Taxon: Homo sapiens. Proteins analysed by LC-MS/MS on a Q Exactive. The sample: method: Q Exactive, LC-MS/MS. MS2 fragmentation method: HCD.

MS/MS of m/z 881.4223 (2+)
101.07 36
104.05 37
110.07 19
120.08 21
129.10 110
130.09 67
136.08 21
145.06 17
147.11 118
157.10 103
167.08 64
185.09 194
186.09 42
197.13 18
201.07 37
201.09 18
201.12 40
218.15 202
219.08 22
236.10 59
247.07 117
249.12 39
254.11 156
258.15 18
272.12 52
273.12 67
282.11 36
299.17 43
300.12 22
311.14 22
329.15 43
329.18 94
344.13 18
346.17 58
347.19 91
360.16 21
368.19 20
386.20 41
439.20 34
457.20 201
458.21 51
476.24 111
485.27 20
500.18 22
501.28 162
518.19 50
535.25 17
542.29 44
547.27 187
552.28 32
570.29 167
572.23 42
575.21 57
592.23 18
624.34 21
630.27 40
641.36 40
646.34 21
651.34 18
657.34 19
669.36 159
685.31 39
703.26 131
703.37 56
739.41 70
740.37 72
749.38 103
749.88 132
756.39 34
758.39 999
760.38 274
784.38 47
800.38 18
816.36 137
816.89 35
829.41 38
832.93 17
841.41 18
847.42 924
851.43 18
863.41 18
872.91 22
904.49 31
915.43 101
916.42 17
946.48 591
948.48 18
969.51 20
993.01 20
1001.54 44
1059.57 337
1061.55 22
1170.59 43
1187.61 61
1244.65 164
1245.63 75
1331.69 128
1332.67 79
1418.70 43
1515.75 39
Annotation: 147.11 -> y1, 218.15 -> y2, 347.19 -> y3, 476.24 -> y4, 547.27 -> y5, 646.34 -> y6, 703.37 -> y7, 760.38 -> y8, 847.42 -> y9, 946.48 -> y10, 1059.57 -> y11, 1244.65 -> y13, 1331.69 -> y14, 1418.70 -> y15, 1515.75 -> y16, 758.39 -> y16^2+, 247.07 -> b2, 344.13 -> b3, 518.19 -> b5, 575.21 -> b6, 816.36 -> b8, 915.43 -> b9, 129.10 -> y1-H2O, 130.09 -> y1-NH3, 201.12 -> y2-NH3, 329.18 -> y3-H2O, 829.41 -> y9-H2O, 657.34 -> y14-H2O^2+, 749.38 -> y16-H2O^2+, 749.88 -> y16-NH3^2+, 500.18 -> b5-H2O, 219.08 -> a2, 872.91 -> prec-NH3^2+, 145.06 -> int(SG), 157.10 -> int(GV), 167.08 -> int(PS-H2O), 185.09 -> int(PS), 186.09 -> int(GQ), 201.09 -> int(AE), 254.11 -> int(PSS-H2O), 272.12 -> int(PSS), 273.12 -> int(SGQ), 282.11 -> int(DPS-H2O), 299.17 -> int(GQL), 300.12 -> int(DPS), 329.15 -> int(PSSG), 386.20 -> int(SGQL), 457.20 -> int(PSSGQ), 570.29 -> int(PSSGQL), 101.07 -> Imm-Q, 104.05 -> Imm-M
Top candidate: MDPSSGQLVSGGVAEEAK
P(correct): 99%
Close rivals: none close
Molecular formula: C72H120N20O29S
Calculated mass: 1760.8251 Da
Precursor error: +2.8 ppm
Source protein: 2-iminobutanoate/2-iminopropanoate deaminase (RIDA, P52758)
Position in protein: 39-56
Observed mass: 1760.830 Da